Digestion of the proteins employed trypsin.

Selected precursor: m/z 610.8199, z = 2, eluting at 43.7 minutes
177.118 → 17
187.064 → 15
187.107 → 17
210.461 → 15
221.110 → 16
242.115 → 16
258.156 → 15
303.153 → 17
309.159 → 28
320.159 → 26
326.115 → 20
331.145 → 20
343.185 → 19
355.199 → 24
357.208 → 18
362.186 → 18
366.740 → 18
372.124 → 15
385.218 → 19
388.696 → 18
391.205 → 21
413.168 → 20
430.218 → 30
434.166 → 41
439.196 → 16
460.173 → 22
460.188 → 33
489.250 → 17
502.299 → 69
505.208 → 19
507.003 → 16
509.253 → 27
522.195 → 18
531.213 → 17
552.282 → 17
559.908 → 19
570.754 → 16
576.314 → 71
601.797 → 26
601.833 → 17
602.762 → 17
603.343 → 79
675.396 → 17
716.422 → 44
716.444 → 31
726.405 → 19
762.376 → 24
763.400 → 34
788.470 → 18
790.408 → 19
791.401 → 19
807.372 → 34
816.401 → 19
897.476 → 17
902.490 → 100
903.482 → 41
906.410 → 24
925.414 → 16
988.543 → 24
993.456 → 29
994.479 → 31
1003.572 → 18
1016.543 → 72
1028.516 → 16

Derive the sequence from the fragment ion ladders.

The precursor appears at m/z 610.8199 with charge 2+; its neutral mass is 1219.625 Da.

y series, read from the C-terminus, starting from water plus a proton (19.018):
y(n) 502.299: +483.281 = an unresolved gap
y(n) 603.343: +101.044 = T
y(n) 716.422: +113.079 = L/I
y(n) 902.490: +186.068 = a gap that may be W, or A + D, or E + G (this step gives no order)
y(n) 1016.543: +114.053 = N
Delta mass, final y ion to intact peptide (MH+): 204.09 = F with the terminal +57.02

Beginning at a proton (1.007), read the b ions from the N-terminus:
b(n) 434.166: +433.159 = an unresolved gap
b(n) 505.208: +71.042 = A

Between the cleavages of b 434.166 and y 902.490, by the precursor mass: 115.02 = D

Combined: (cam)-FNDALT[483.281 Da]. These steps give only the mass of each gap. I and L are not distinguished.

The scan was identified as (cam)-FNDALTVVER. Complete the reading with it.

VVER weighs 483.281, for the gap of 483.281.
Whole peptide: calculated 1219.620 Da, measured 1219.625.

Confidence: fairly high, 90%
Peak assignments: y4 (502.299); y5 (603.343); y6 (716.422); y8 (902.490); y9 (1016.543); b3 (434.166); b4 (505.208); y3-H2O (385.218); b9-H2O (1028.516)